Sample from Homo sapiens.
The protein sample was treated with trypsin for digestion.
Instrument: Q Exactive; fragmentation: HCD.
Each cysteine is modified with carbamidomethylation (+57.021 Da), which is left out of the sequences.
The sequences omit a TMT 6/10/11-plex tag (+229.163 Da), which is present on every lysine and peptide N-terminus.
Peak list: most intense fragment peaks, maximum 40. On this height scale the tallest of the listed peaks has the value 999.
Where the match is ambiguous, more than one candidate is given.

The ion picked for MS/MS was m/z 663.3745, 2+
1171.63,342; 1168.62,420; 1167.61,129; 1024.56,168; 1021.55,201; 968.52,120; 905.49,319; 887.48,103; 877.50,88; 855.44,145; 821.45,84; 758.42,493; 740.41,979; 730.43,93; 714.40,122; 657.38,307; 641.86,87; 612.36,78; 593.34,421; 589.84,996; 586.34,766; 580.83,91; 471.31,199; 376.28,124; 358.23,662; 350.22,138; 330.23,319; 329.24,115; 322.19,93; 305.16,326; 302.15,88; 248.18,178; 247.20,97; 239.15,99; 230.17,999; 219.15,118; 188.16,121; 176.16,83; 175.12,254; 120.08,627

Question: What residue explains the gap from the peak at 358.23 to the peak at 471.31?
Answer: A difference of 113.08 is observed; it matches leucine or isoleucine (L/I), residue mass 113.08.

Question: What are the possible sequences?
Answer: QIDATFVRF
Confidence: near certain, 99%

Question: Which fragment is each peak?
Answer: 120.08 = imm F, 230.17 = intact tag, 305.16 = y2-NH3, 322.19 = y2, 330.23 = a1, 358.23 = b1, 471.31 = b2, 580.83 = b8++, 586.34 = b3, 657.38 = b4, 730.43 = a5, 740.41 = y6, 758.42 = b5, 855.44 = y7, 877.50 = a6, 887.48 = b6-H2O, 905.49 = b6, 968.52 = y8

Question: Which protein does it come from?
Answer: Protein phosphatase 1 regulatory subunit 7 (PPP1R7, Q15435), residues 352 to 360.